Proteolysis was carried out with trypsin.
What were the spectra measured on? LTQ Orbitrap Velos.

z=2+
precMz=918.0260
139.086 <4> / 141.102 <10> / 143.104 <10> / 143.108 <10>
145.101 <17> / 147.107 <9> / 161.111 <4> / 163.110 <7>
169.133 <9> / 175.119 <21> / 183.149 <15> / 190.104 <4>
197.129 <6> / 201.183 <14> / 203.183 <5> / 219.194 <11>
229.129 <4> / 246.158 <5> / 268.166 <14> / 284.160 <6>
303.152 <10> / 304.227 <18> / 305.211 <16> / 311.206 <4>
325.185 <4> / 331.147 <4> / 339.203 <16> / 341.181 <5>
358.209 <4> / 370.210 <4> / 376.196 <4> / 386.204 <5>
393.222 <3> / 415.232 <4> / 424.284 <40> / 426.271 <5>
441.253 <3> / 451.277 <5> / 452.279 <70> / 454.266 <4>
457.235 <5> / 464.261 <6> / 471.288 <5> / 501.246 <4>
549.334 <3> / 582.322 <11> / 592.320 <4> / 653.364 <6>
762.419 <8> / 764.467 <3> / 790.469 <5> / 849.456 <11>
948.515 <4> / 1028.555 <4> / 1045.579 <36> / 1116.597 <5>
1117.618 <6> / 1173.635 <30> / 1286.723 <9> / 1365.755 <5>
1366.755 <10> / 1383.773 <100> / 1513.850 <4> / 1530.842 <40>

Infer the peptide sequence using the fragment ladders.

The neutral mass is 1834.037 Da for the 2+ precursor at m/z 918.0260.

Stepping through the y ions from the C-terminus, beginning from water plus a proton (19.018):
y1 175.119: +156.101 = R
y2 246.158: +71.039 = A
y3 393.222: +147.064 = F
y4 464.261: +71.039 = A
y5 592.320: +128.059 = Q
y7 762.419: +170.099 = a gap (could be A + V, or G + L/I, in either order)
y8 849.456: +87.037 = S
y9 948.515: +99.059 = V
y10 1045.579: +97.064 = P
y11 1116.597: +71.018 = A
y12 1173.635: +57.038 = G
y13 1286.723: +113.088 = L/I
y14 1383.773: +97.050 = P
Whole peptide (MH+) minus the last y ion: 451.27 = F with the terminal +304.21

b series from the N-terminal end, starting value H+ (1.007):
b1 452.279: +451.272 = F with the terminal +304.21
b2 549.334: +97.055 = P
b 790.469: +241.135 = a gap (could be L/I + Q, in either order)

Putting the steps together: (itraq8)-FPLGAPVS(170.099 Da)QAFAR. This is not a full sequence. L = Leu or Ile.

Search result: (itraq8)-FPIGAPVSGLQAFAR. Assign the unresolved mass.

Gap 170.099 -> GL (170.106)
Calculated mass 1834.041 Da; observed 1834.037 Da.

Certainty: confident, 99%
Peaks accounted for:
1383.773: y14
452.279: b1
424.284: a1
1045.579: y10
1173.635: y12
175.119: y1
305.211: tag ion
339.203: internal-PIGA
268.166: internal-PIG
582.322: internal-PVSGLQ
849.456: y8
1366.755: y14-17
1286.723: y13
169.133: internal-PV-28
762.419: y7
464.261: y4
197.129: internal-PV
284.160: internal-PVS
246.158: y2
1365.755: y14-18
341.181: internal-PVSG
386.204: internal-SGLQ
790.469: b5
1116.597: y11
1028.555: y10-17
592.320: y5
229.129: y2-17
454.266: internal-PVSGL
325.185: internal-GAPV
370.210: internal-GLQA
948.515: y9
376.196: y3-17
393.222: y3
549.334: b2